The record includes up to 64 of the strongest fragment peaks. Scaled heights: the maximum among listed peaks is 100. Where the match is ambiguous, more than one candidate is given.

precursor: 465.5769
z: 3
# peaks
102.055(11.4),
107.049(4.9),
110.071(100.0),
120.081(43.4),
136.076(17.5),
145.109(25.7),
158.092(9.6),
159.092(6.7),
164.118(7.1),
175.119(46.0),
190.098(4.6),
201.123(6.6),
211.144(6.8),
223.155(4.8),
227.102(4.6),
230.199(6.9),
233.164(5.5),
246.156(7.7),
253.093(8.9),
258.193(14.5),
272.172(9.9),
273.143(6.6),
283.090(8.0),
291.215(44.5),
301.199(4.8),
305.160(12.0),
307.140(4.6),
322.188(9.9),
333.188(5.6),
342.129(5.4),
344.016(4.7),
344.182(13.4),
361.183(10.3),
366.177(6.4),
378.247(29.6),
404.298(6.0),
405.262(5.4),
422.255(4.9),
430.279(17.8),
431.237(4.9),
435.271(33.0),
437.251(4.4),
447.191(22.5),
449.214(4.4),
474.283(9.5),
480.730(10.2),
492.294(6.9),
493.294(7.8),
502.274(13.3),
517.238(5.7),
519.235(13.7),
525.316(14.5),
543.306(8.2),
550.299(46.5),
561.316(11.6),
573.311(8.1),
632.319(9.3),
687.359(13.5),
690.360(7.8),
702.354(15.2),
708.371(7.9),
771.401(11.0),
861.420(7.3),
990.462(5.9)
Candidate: [iTRAQ4plex]-IFSSEHDIFR
Confidence in the match: almost certain, 99%
Mods: an iTRAQ 4-plex tag on the N-terminus
Chemical formula: C61[13C]3H95N16[15N]O18
Calculated monoisotopic mass: 1393.7112 Da
Explained intensity: 54%
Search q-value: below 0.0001
Organism: Mus musculus
Stretches of unproven order: S4-E5
Peak labels:
102.06 → imm. E
110.07 → imm. H
120.08 → imm. F
145.11 → cleaved tag
158.09 → y1-NH3
175.12 → y1
230.20 → a1
253.09 → int(HD)
258.19 → b1
305.16 → y2-NH3
322.19 → y2
344.18 → y5(2+)
366.18 → int(HDI)
405.26 → b2
435.27 → y3
474.28 → b3-H2O
480.73 → b7(2+)
492.29 → b3
550.30 → y4
561.32 → b4-H2O
687.36 → y5
690.36 → b5-H2O
708.37 → b5
990.46 → y8

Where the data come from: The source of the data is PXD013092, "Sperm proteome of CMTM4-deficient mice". The sample analysed here came from Mus musculus. Sample details: material: sperm; itraq mix: Cmtm4 knockout and wild type. Digest: trypsin. The peptides were measured on Q Exactive.